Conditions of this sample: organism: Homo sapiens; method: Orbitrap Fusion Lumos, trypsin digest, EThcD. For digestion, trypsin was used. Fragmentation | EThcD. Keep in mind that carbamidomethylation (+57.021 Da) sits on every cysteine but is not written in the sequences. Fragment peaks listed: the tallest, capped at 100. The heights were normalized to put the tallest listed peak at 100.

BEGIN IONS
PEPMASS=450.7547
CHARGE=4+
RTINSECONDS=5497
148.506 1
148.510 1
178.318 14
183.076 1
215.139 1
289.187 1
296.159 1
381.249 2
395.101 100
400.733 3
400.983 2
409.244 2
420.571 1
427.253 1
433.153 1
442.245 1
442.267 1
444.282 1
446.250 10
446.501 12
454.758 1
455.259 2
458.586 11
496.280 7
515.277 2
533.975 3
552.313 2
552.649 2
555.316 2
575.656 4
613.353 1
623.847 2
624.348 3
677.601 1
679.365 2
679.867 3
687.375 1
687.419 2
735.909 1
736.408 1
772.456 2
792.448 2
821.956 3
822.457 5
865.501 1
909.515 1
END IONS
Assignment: EALINTIHTVHIPWR
Certainty: 99%
Modifications: none; Chemical formula: C83H130N24O21; Calculated mass: 1798.9842 Da; Mass error: +3.0 ppm; Bonds covered: 9 of 14; Observed mass: 1798.990 Da
Annotated peaks:
183.076  b2-H2O
296.159  b3-H2O
400.733  y13 4+
400.983  y13 4+ iso1
409.244  b4-H2O
420.571  y10 3+
427.253  b4
442.267  internal LINT
444.282  c4
446.250  precursor-H2O 4+
446.501  precursor-NH3 4+
454.758  y7 2+
455.259  c8 2+
458.586  y11 3+
496.280  y12 3+
515.277  z8 2+
533.975  y13 3+
552.313  z14 3+
552.649  z14 3+ iso1
555.316  z4
623.847  c11 2+
624.348  c11 2+ iso1
679.365  z11 2+
679.867  z11 2+ iso1
687.375  y11 2+
735.909  z12 2+
736.408  z12 2+ iso1
772.456  c7
792.448  z13 2+
821.956  c14 2+
822.457  c14 2+ iso1
909.515  c8